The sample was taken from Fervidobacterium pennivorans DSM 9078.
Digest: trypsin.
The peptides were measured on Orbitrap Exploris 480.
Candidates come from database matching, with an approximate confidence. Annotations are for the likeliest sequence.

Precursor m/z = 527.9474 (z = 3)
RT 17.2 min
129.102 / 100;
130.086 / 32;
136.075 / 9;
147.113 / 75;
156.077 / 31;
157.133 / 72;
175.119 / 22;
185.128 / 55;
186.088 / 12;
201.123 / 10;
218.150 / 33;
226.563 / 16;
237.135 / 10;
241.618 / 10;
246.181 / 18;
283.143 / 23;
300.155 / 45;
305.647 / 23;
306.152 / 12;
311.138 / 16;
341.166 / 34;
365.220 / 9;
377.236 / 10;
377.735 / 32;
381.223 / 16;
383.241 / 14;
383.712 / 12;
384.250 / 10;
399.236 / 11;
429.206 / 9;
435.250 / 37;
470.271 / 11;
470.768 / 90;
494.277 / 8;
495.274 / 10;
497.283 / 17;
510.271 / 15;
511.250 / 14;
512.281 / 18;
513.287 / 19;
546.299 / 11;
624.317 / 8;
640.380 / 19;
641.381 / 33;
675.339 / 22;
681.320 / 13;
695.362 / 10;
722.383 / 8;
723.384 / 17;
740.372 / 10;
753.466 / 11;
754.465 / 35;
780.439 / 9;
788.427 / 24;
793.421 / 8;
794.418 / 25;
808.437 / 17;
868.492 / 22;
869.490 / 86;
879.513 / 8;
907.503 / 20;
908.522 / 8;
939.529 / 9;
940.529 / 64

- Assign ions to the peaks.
  y1 +K at 147.113; y5 at 546.299; y6 +E at 675.339; y7 +I at 788.427; b4^2 at 241.618; b6^2 +AG at 305.647; b7 +A at 681.320; b7^2 at 341.166; b8 +I at 794.418; b9 +I at 907.503; y1-18 at 129.102; y1-17 at 130.086

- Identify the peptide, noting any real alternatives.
  RMGHAGAIIEGERGK - 99%

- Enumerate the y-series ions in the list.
  y1, y5, y6 and y7.

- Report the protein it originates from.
  Succinyl-CoA synthetase, alpha subunit (Ferpe_0306, H9UAA4), residues 240 to 254.

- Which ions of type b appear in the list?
  b4, b6, b7, b8 and b9.